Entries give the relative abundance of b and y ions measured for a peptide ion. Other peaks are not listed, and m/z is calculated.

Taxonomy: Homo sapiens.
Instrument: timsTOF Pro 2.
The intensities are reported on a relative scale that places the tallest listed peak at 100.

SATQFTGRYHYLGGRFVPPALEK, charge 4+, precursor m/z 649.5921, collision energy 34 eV
  MZ 971.490, ab 100, assignment b17(2+)
  MZ 654.382, ab 91, assignment y6
  MZ 656.807, ab 91, assignment b11(2+)
  MZ 723.909, ab 70, assignment y13(2+)
  MZ 753.451, ab 64, assignment y7
  MZ 276.155, ab 60, assignment y2
  MZ 873.970, ab 60, assignment y15(2+)
  MZ 575.275, ab 58, assignment b10(2+)
  MZ 1068.542, ab 55, assignment b19(2+)
  MZ 1104.061, ab 55, assignment b20(2+)
  MZ 792.438, ab 55, assignment y14(2+)
  MZ 1104.589, ab 55, assignment y19(2+)
  MZ 388.183, ab 49, assignment b4
  MZ 1170.663, ab 46, assignment y11
  MZ 1031.055, ab 45, assignment y18(2+)
  MZ 1160.603, ab 44, assignment b21(2+)
  MZ 389.239, ab 41, assignment y3
  MZ 900.519, ab 39, assignment y8
  MZ 1113.641, ab 33, assignment y10
  MZ 1012.485, ab 19, assignment b9
  MZ 260.124, ab 18, assignment b3
  MZ 642.377, ab 15, assignment y12(2+)
  MZ 585.835, ab 15, assignment y11(2+)

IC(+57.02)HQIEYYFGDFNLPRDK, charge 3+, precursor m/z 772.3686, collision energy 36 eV
  MZ 1061.537, ab 100, assignment y9
  MZ 515.294, ab 84, assignment y4
  MZ 472.718, ab 80, assignment b7(2+)
  MZ 411.181, ab 78, assignment b3
  MZ 1021.492, ab 76, assignment y16(2+)
  MZ 889.489, ab 69, assignment y7
  MZ 713.808, ab 63, assignment b11(2+)
  MZ 944.429, ab 59, assignment b7
  MZ 371.714, ab 56, assignment y6(2+)
  MZ 445.248, ab 53, assignment y7(2+)
  MZ 1004.516, ab 53, assignment y8
  MZ 844.364, ab 51, assignment b13(2+)
  MZ 952.963, ab 50, assignment y15(2+)
  MZ 781.366, ab 48, assignment b6
  MZ 274.122, ab 47, assignment b2
  MZ 686.338, ab 47, assignment y11(2+)
  MZ 1101.507, ab 46, assignment y17(2+)
  MZ 1208.606, ab 46, assignment y10
  MZ 502.762, ab 46, assignment y8(2+)
  MZ 832.391, ab 46, assignment y13(2+)
  MZ 1027.483, ab 45, assignment b16(2+)
  MZ 1426.610, ab 45, assignment b11
  MZ 652.324, ab 43, assignment b5
  MZ 767.870, ab 43, assignment y12(2+)
  MZ 787.343, ab 43, assignment b12(2+)
  MZ 627.784, ab 42, assignment b9(2+)
  MZ 742.421, ab 41, assignment y6
  MZ 900.906, ab 40, assignment b14(2+)
  MZ 1254.561, ab 40, assignment b9
  MZ 531.272, ab 38, assignment y9(2+)
  MZ 1687.721, ab 35, assignment b13
  MZ 1107.493, ab 34, assignment b8
  MZ 628.378, ab 29, assignment y5
  MZ 539.240, ab 27, assignment b4
  MZ 604.807, ab 26, assignment y10(2+)
  MZ 418.241, ab 22, assignment y3
  MZ 1084.997, ab 22, assignment b17(2+)
  MZ 888.933, ab 18, assignment y14(2+)
  MZ 554.250, ab 13, assignment b8(2+)
  MZ 1311.583, ab 13, assignment b10
  MZ 1371.669, ab 8, assignment y11

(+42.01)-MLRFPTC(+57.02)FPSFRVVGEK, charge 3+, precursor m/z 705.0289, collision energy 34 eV
  MZ 509.788, ab 100, assignment y9(2+)
  MZ 1018.568, ab 70, assignment y9
  MZ 583.322, ab 44, assignment y10(2+)
  MZ 590.312, ab 44, assignment b4
  MZ 461.261, ab 42, assignment y8(2+)
  MZ 890.955, ab 38, assignment b14(2+)
  MZ 983.987, ab 34, assignment b16(2+)
  MZ 948.443, ab 34, assignment b7
  MZ 788.412, ab 32, assignment b6
  MZ 548.259, ab 29, assignment b8(2+)
  MZ 921.515, ab 27, assignment y8
  MZ 443.243, ab 26, assignment b3
  MZ 762.387, ab 26, assignment y13(2+)
  MZ 432.245, ab 25, assignment y4
  MZ 687.415, ab 24, assignment y6
  MZ 835.922, ab 24, assignment y14(2+)
  MZ 663.337, ab 21, assignment y11(2+)
  MZ 834.483, ab 19, assignment y7
  MZ 1325.667, ab 18, assignment y11
  MZ 841.421, ab 17, assignment b13(2+)
  MZ 1095.511, ab 16, assignment b8
  MZ 1426.715, ab 13, assignment y12
  MZ 1165.636, ab 10, assignment y10

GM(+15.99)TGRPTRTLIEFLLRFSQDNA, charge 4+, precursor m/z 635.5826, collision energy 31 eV
  MZ 738.885, ab 100, assignment b13(2+)
  MZ 600.830, ab 70, assignment b11(2+)
  MZ 665.351, ab 62, assignment b12(2+)
  MZ 1063.553, ab 60, assignment y9
  MZ 544.287, ab 59, assignment b10(2+)
  MZ 851.969, ab 44, assignment b15(2+)
  MZ 873.436, ab 43, assignment b8
  MZ 795.427, ab 30, assignment b14(2+)
  MZ 616.287, ab 24, assignment b6
  MZ 950.469, ab 23, assignment y8
  MZ 783.420, ab 14, assignment y13(2+)
  MZ 1168.130, ab 5, assignment y20(2+)

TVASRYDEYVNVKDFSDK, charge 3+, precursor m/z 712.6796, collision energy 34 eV
  MZ 968.458, ab 100, assignment y16(2+)
  MZ 739.362, ab 84, assignment y6
  MZ 419.719, ab 80, assignment y7(2+)
  MZ 995.463, ab 66, assignment b17(2+)
  MZ 461.717, ab 65, assignment b8(2+)
  MZ 729.841, ab 55, assignment y12(2+)
  MZ 932.939, ab 53, assignment y15(2+)
  MZ 262.140, ab 52, assignment y2
  MZ 699.338, ab 50, assignment b12(2+)
  MZ 838.430, ab 50, assignment y7
  MZ 672.328, ab 44, assignment y11(2+)
  MZ 1298.601, ab 44, assignment b11
  MZ 1085.490, ab 43, assignment b9
  MZ 543.249, ab 42, assignment b9(2+)
  MZ 349.172, ab 41, assignment y3
  MZ 820.899, ab 40, assignment b14(2+)
  MZ 496.240, ab 37, assignment y4
  MZ 611.267, ab 35, assignment y5
  MZ 894.434, ab 35, assignment b15(2+)
  MZ 476.740, ab 33, assignment y8(2+)
  MZ 1343.648, ab 32, assignment y11
  MZ 952.473, ab 32, assignment y8
  MZ 1051.542, ab 30, assignment y9
  MZ 922.427, ab 29, assignment b8
  MZ 793.384, ab 26, assignment b7
  MZ 1184.558, ab 15, assignment b10